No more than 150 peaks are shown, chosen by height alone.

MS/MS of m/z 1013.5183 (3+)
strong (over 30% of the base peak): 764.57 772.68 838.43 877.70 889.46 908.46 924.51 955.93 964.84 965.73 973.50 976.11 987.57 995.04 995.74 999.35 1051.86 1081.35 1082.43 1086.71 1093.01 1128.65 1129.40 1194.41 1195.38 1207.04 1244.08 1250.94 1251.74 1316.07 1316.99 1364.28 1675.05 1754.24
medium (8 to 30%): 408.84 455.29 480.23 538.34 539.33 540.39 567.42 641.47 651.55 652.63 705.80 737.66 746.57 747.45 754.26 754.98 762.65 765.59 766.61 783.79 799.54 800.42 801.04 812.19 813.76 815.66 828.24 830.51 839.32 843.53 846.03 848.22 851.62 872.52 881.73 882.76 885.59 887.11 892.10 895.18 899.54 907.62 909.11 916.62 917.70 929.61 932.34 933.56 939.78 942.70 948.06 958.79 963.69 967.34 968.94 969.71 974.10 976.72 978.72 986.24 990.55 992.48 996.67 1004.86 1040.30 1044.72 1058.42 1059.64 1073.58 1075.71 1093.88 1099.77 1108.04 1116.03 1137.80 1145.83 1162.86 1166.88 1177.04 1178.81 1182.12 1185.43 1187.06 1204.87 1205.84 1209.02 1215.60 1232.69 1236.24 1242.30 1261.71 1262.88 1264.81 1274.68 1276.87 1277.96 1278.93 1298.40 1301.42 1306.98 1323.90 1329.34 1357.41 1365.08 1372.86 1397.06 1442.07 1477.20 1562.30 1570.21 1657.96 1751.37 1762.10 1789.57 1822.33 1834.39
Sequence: NNPQLSYDETVQTAISALQSILLEDFK picked at isotope +1
Assignment confidence: possible
Lower-ranked matches: NN(deam)PQLSYDETVQTAISALQSILLEDFK [unlikely]; N(deam)NPQLSYDETVQTAISALQSILLEDFK [unlikely]
Fragment assignments, assuming the first: y4 538.34, b5 567.42, y5 651.55, y6 764.57, y6 M+1 765.59, b14-H2O(2+) 772.68, b7-H2O 799.54, y7 877.70, b16(2+) 881.73, y16(2+) 889.46, y8 964.84, y8 M+1 965.73, b18(2+) 973.50, b20(2+) 1081.35, y9 1093.01, y9 M+1 1093.88, b21(2+) 1137.80, b22(2+) 1194.41, y10 1205.84, y22(2+) 1236.24, b23(2+) 1250.94, b11 1261.71, y11 1276.87, y11 M+1 1277.96, b25(2+) or b12-NH3 1372.86, b15 1675.05, b16 1762.10

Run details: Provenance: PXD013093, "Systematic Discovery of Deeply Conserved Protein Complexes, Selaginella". Sampled organism(s): Selaginella moellendorffii. Digestion: trypsin. What were the spectra measured on? Orbitrap Fusion Lumos. Low-resolution MS/MS; allow 0.5 m/z on fragment masses.